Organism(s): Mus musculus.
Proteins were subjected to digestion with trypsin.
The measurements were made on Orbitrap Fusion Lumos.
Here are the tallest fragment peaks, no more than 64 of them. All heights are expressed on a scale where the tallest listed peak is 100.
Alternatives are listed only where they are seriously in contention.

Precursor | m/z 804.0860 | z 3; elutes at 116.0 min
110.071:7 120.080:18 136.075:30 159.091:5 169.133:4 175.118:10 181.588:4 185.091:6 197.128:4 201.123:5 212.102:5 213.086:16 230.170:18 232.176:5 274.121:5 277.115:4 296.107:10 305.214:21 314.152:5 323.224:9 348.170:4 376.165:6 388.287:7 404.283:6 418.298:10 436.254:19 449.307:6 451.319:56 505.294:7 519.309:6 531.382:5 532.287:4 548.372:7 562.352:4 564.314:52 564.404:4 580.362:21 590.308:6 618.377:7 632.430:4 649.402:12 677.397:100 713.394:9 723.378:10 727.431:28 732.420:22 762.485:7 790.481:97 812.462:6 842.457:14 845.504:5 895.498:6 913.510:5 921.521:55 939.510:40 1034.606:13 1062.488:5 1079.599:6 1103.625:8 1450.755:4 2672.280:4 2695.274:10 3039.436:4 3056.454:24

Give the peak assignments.
120.080 imm F, 136.075 imm Y, 185.091 internal-PD-28, 212.102 internal-NP, 213.086 internal-PD, 274.121 internal-LC[Carbamidomethyl], 305.214 intact tag, 436.254 b1, 451.319 y1, 562.352 y2-18, 564.314 b2, 580.362 y2, 649.402 a3, 677.397 b3, 727.431 y3, 762.485 a4, 790.481 b4, 842.457 y4, 921.521 b5, 939.510 y5, 1034.606 b6

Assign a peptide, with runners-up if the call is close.
- [TMTpro]-MQLIMLC[Carbamidomethyl]YNPDFEK[TMTpro], probability 99%

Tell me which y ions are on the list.
y1, y2, y3, y4 and y5.

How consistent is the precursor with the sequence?
The mass error is -1.2 ppm, as the calculated m/z is 804.0870.

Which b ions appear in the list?
b1, b2, b3, b4, b5 and b6.